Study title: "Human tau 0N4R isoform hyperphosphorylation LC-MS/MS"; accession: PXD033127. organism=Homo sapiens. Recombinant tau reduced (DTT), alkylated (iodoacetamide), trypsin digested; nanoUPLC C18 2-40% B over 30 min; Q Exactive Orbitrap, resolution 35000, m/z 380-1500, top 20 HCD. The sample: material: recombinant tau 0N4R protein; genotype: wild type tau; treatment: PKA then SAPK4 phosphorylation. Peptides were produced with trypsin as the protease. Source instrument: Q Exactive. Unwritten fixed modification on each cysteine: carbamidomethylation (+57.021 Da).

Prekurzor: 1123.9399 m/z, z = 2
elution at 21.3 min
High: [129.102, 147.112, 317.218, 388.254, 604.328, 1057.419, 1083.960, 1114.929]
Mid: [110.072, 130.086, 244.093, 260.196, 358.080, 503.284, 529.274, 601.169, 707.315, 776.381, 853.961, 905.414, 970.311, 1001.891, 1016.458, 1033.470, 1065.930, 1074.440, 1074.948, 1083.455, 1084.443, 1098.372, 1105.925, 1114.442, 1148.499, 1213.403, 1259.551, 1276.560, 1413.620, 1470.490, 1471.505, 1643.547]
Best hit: DQGGY(ph)TMHQDQEGDTDAGLK picked at isotope +1 (98%)
Modified residues: phosphorylation on Y5
Chemical formula: C87H133N26O40PS
Share of listed intensity explained: 86%
Source protein: Microtubule-associated protein tau (MAPT, P10636)
Protein positions: 25-44
Ion assignments: 147.112 = y1 | 260.196 = y2 | 317.218 = y3 | 388.254 = y4 | 503.284 = y5 | 604.328 = y6 | 776.381 = y8 | 905.414 = y9 | 1033.470 = y10 | 1148.499 = y11 | 1276.560 = y12 | 1413.620 = y13 | 707.315 = y13(2+) | 1001.891 = y18(2+) | 1065.930 = y19(2+) | 244.093 = b2 | 601.169 = b5 | 970.311 = b8 | 1098.372 = b9 | 1213.403 = b10 | 1470.490 = b12 | 129.102 = y1-H2O | 130.086 = y1-NH3 | 1016.458 = y10-NH3 | 1259.551 = y12-NH3 | 1057.419 = y19-NH3(2+) | 1074.440 = prec-H3PO4(2+) | 1114.442 = prec-H2O(2+) | 1114.929 = prec-NH3(2+) | 358.080 = GGY(ph) internal | 110.072 = imm(H) | 1074.948 = prec-H3PO4(2+) 13C | 1471.505 = b12 13C